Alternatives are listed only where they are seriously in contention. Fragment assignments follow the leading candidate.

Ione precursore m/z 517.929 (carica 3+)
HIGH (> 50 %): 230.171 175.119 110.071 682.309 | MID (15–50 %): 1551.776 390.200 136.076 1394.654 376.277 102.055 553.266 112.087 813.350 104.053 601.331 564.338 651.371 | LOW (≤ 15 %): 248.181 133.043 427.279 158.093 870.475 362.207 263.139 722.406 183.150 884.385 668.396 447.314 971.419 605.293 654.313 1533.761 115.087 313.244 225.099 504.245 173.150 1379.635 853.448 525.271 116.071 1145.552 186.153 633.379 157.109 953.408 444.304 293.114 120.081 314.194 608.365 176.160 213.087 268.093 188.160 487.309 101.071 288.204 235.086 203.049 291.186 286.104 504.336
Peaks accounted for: 175.12 [y1+ +R], 444.30 [y3+ +LR], 291.19 [y4++ +H], 668.40 [y5+ +S], 870.48 [y7+ +MA], 390.20 [b1+ +[+229.1629]-C[+57.0215]], 553.27 [b2+ +Y], 682.31 [b3+ +E], 813.35 [b4+ +M], 884.39 [b5+ +A], 971.42 [b6+ +S], 157.11 [y1-H2O+], 158.09 [y1-NH3+], 314.19 [y2-NH3+], 427.28 [y3-NH3+], 564.34 [y4-NH3+], 651.37 [y5-NH3+], 722.41 [y6-NH3+], 853.45 [y7-NH3+], 1145.55 [y9-NH3+], 953.41 [b6-H2O+], 362.21 [a1+], 525.27 [a2+], 654.31 [a3+], 1551.78 [precursor+], 225.10 [internal-SH], 293.11 [internal-YE], 102.06 [Imm-E], 104.05 [Imm-M], 110.07 [Imm-H], 112.09 [Imm-R-NH3], 133.04 [Imm-C(cam)], 136.08 [Imm-Y], 230.17 [cleaved tag]
Best match: [+229.1629]-C[+57.0215]YEMASHLRR
Certainty: secure, 99%
Elemental formula: C62[13C]4H107N20[15N]O18S2
Share of listed intensity explained: 75%
Species: Homo sapiens
Observed mass: 1550.765 Da
Order not fixed by the main ion series: L8-R9

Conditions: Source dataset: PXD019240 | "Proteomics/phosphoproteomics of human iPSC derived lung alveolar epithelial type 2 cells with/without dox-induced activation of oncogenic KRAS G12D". The sample is from Homo sapiens. Experimental condition: strain: iPSC line with NKX2-1 GFP and SFTPC tdTomato reporters; material: iPSC-derived alveolar epithelial type 2 cells; genotype: doxycycline-inducible KRAS G12D in AAVS1; extract: whole proteome; tmt mix: doxycycline vs vehicle. The digestion used trypsin. MS instrument: Q Exactive HF-X. Peaks come from MaxQuant's processed lists, in which most multiply charged fragments are given as 1+.